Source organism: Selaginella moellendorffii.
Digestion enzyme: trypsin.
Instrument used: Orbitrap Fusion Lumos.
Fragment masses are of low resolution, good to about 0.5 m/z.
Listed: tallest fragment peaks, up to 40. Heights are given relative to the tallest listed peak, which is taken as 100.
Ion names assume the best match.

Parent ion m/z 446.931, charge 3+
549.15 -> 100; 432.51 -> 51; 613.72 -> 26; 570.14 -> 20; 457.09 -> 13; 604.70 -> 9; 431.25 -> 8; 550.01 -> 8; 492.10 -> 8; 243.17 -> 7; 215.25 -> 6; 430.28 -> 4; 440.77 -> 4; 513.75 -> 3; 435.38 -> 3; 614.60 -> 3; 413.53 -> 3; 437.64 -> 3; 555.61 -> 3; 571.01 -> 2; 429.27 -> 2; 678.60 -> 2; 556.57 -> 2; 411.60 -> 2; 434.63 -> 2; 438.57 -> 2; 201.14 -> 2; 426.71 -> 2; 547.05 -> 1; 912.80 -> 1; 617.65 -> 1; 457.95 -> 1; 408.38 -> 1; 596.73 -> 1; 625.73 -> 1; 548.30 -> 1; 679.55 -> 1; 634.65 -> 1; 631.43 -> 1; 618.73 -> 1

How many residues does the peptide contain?
A total of 12 residues.

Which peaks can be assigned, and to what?
678.60  y6
457.09  y8²⁺ +PH
549.15  y10²⁺ +AL
613.72  y11²⁺ +E
215.25  a2
604.70  y11-H2O²⁺ or y11-NH3²⁺
679.55  y6 iso1

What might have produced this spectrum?
  LEALPHGVYVLK, probability 99%